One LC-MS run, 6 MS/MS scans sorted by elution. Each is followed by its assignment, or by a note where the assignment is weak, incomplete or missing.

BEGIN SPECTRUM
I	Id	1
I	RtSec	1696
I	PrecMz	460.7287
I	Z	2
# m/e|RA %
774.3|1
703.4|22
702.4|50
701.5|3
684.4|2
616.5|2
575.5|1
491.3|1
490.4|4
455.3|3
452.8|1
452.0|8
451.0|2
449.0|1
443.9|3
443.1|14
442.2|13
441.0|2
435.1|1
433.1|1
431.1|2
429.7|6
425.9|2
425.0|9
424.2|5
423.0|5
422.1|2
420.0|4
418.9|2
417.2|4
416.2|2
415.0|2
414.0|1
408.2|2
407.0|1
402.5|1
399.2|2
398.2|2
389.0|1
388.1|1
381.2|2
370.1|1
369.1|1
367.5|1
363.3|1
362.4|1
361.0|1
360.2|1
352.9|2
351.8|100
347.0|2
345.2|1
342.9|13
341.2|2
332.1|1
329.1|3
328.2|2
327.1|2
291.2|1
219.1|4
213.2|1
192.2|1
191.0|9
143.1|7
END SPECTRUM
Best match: SMPDKNTK, probability 65%
Measured neutral mass: 919.443 Da
Explained peaks: 191.0 a2, 219.1 b2, 342.9 y6-18^2, 351.8 y6^2, 417.2 y7^2, 431.1 b4, 452.0 prec-18^2, 490.4 y4, 491.3 y4 iso1, 684.4 y6-18, 702.4 y6, 703.4 y6 iso1

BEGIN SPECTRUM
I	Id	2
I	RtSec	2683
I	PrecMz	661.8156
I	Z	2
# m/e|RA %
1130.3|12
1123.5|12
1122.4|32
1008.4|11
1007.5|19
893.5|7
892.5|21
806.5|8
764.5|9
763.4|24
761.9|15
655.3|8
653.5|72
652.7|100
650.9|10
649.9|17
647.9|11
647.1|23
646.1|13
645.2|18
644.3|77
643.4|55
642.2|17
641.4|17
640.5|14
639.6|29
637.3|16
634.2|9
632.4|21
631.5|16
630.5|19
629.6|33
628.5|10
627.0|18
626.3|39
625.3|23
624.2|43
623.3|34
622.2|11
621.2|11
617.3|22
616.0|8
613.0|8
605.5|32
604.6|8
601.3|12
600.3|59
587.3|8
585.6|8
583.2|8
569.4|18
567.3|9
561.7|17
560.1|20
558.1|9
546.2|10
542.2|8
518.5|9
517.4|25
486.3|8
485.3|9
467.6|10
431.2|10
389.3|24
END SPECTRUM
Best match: ISDDEVM(ox)QTIR, probability 95%
Share of listed intensity explained: 30%; Organism: Borreliella burgdorferi; Measured neutral mass: 1321.617 Da
Explained peaks: 389.3 y3, 431.2 b4, 517.4 y4, 518.5 y4 iso1, 542.2 b5-18, 560.1 b5, 605.5 y10^2, 641.4 b6-18, 652.7 prec-18^2, 763.4 y6, 764.5 y6 iso1, 806.5 b7, 892.5 y7, 893.5 y7 iso1, 1007.5 y8, 1008.4 y8 iso1, 1122.4 y9, 1123.5 y9 iso1

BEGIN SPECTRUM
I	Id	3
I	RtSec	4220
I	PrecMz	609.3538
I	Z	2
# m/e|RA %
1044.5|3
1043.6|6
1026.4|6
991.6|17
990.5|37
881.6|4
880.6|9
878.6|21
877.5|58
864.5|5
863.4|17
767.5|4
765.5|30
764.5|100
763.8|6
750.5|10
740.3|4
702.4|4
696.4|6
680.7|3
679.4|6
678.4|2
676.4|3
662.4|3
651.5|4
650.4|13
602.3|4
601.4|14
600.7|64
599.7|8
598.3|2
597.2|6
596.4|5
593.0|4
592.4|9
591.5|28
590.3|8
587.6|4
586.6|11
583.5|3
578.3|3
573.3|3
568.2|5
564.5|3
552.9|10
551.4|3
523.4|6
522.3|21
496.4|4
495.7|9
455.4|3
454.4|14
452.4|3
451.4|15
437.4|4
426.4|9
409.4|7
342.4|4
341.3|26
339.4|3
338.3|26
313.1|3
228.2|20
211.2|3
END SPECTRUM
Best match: LNLINQALYR, probability 99%
Share of listed intensity explained: 75%; Organism: Borreliella burgdorferi; Measured neutral mass: 1216.693 Da
Explained peaks: 211.2 b2-17, 228.2 b2, 338.3 y2, 341.3 b3, 426.4 a4, 437.4 b4-17, 451.4 y3, 452.4 y3 iso1, 454.4 b4, 455.4 b4 iso1, 495.7 y8^2, 522.3 y4, 523.4 y4 iso1, 551.4 b5-17, 552.9 y9^2, 600.7 prec-18^2, 650.4 y5, 651.5 y5 iso1, 678.4 b6-18, 679.4 b6-17, 696.4 b6, 750.5 b7-17, 764.5 y6, 765.5 y6 iso1, 767.5 b7, 877.5 y7, 878.6 y7 iso1, 880.6 b8, 881.6 b8 iso1, 990.5 y8, 991.6 y8 iso1, 1043.6 b9, 1044.5 b9 iso1

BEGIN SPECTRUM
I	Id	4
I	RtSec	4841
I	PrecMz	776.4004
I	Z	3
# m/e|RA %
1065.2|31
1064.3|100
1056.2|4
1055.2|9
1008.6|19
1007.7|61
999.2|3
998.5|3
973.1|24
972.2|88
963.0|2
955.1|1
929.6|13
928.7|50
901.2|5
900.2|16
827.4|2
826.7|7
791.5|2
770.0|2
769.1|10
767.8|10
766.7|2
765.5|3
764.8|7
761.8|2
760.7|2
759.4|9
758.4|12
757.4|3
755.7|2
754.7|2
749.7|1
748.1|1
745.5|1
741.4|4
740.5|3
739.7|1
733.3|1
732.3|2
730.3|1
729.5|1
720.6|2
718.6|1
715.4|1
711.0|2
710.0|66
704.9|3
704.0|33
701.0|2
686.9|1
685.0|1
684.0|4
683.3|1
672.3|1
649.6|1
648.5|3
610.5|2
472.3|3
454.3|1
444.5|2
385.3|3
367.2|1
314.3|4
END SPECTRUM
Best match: SILASGFDGIFNQADSKTTLNK, probability 99%
Share of listed intensity explained: 64%; Organism: Borreliella burgdorferi; Measured neutral mass: 2326.179 Da
Explained peaks: 314.3 b3, 385.3 b4, 472.3 b5, 684.0 y12^2, 710.0 y20^3, 740.5 y13^2, 769.1 y14^2 or b15^2, 826.7 y15^2, 900.2 y16^2, 928.7 y17^2, 972.2 y18^2, 1007.7 y19^2, 1055.2 y20-18^2, 1064.3 y20^2

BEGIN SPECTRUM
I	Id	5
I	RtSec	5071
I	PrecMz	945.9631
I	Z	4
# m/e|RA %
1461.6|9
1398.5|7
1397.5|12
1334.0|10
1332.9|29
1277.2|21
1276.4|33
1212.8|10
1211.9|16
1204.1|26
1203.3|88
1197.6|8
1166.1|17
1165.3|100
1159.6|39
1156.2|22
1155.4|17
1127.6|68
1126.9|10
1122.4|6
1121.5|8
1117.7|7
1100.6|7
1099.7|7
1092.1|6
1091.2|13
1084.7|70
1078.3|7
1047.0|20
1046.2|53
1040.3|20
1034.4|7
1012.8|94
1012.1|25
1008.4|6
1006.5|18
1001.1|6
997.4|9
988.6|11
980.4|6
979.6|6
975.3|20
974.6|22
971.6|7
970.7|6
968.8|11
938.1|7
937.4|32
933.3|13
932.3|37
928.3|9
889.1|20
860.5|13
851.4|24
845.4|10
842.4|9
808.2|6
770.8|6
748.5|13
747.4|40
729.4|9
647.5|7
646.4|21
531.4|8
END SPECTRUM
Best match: MKELAVQSGNGTYSDADRGSIQIEIEQLTDEINR, probability 90%
Share of listed intensity explained: 57%; Organism: Borreliella burgdorferi; Measured neutral mass: 3779.823 Da
Explained peaks: 531.4 y4, 646.4 y5, 647.5 y5 iso1, 729.4 y6-18, 747.4 y6, 748.5 y6 iso1, 808.2 b23^3, 842.4 y7-18, 851.4 b24^3, 860.5 y7, 889.1 b25^3, 971.6 y8-17, 974.6 b27^3, 988.6 y8, 1034.4 b20^2, 1046.2 b29^3, 1084.7 b30^3, 1091.2 b21^2, 1099.7 y9-18, 1117.7 y9, 1127.6 b31^3, 1155.4 b22^2, 1165.3 b32^3, 1203.3 b33^3 or b23-17^2, 1211.9 b23^2, 1276.4 b24^2, 1332.9 b25^2, 1397.5 b26^2, 1461.6 b27^2

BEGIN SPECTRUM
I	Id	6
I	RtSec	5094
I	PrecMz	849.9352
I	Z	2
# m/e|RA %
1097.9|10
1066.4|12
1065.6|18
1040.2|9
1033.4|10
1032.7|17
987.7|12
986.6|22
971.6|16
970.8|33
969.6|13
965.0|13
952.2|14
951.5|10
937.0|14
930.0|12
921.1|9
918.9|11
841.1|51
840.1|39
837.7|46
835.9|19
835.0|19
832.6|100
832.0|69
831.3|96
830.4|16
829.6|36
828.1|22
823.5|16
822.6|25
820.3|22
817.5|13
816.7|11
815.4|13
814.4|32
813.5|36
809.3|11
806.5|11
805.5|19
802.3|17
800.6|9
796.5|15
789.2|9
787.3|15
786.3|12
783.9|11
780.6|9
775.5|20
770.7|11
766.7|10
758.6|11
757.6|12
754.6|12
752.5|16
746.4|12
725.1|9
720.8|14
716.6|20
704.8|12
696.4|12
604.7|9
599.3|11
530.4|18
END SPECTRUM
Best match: SLYDSFGNVSVLELR, probability 45%
Measured neutral mass: 1697.856 Da
Explained peaks: 530.4 y4, 716.6 y6, 841.1 prec-18^2, 986.6 y9, 987.7 y9 iso1

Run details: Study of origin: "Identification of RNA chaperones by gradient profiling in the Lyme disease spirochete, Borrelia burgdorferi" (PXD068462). The sample is from Borreliella burgdorferi. The digesting enzyme was trypsin. The mass spectrometer used was LTQ Orbitrap Velos, with CID as the fragmentation method. The fragment scans are low resolution (about ±0.5 m/z).